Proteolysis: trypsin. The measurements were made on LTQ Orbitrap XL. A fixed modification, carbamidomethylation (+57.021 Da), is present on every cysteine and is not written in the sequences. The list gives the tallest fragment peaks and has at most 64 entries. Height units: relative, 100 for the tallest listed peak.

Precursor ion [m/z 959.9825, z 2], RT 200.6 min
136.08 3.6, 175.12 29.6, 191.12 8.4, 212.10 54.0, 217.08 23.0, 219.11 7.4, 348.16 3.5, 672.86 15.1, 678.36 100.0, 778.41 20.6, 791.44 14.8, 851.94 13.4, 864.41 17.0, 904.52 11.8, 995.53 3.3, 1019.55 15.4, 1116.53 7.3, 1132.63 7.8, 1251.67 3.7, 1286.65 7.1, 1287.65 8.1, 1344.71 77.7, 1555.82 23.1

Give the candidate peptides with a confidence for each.
* SEFPNPDLDLLPGSYVR (confidence 99%)

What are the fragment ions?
{"136.08": "imm(Y)", "175.12": "y1", "212.10": "int(PN)", "217.08": "b2", "672.86": "y12 2+", "678.36": "y6", "778.41": "y14 2+", "791.44": "y7", "851.94": "y15 2+", "904.52": "y8", "1019.55": "y9", "1132.63": "y10", "1344.71": "y12", "1555.82": "y14"}

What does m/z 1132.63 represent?
The ion y10 accounts for m/z 1132.63: the last 10 residues (LDLLPGSYVR), charge 1+.